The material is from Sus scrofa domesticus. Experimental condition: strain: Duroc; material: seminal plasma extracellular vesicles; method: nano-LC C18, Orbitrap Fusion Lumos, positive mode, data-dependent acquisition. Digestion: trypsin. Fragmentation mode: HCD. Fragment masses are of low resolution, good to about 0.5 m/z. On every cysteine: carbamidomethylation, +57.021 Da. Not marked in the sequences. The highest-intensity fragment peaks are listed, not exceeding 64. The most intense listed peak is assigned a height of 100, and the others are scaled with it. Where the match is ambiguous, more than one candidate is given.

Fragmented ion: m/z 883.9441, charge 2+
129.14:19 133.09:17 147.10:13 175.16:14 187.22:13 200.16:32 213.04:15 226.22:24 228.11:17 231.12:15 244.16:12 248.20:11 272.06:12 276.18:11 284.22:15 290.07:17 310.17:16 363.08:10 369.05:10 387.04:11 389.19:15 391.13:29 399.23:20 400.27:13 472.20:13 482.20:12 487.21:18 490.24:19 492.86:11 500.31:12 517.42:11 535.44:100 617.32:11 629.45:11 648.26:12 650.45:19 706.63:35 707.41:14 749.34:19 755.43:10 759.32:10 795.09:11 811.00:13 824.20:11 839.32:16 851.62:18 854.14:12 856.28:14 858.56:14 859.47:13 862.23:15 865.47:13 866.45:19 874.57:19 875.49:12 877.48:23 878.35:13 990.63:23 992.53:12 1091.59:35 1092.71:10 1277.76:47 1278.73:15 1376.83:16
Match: TECVWTLQVDPKYK [confident]
PTMs: only the fixed ones
Molecular formula: C80H123N19O24S
Precursor error: +1.5 ppm
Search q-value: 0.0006
Measured neutral mass: 1765.874 Da
Order taken from the database: T1-E2, Q8-V9, P11-K12
Fragment annotation: 129.14 (y1-H2O+) | 147.10 (y1+) | 213.04 (b2-H2O+) | 231.12 (b2+) | 310.17 (y2+) | 363.08 (a3+) | 391.13 (b3+) | 472.20 (b4-H2O+) | 490.24 (b4+) | 517.42 (y4-H2O+) | 535.44 (y4+) | 648.26 (a5+) | 650.45 (y5+) | 749.34 (a6+ or y6+) | 759.32 (b6-H2O+) | 877.48 (y7+) | 878.35 (y7+ iso1) | 990.63 (y8+) | 1091.59 (y9+) | 1092.71 (y9+ iso1) | 1277.76 (y10+) | 1278.73 (y10+ iso1) | 1376.83 (y11+)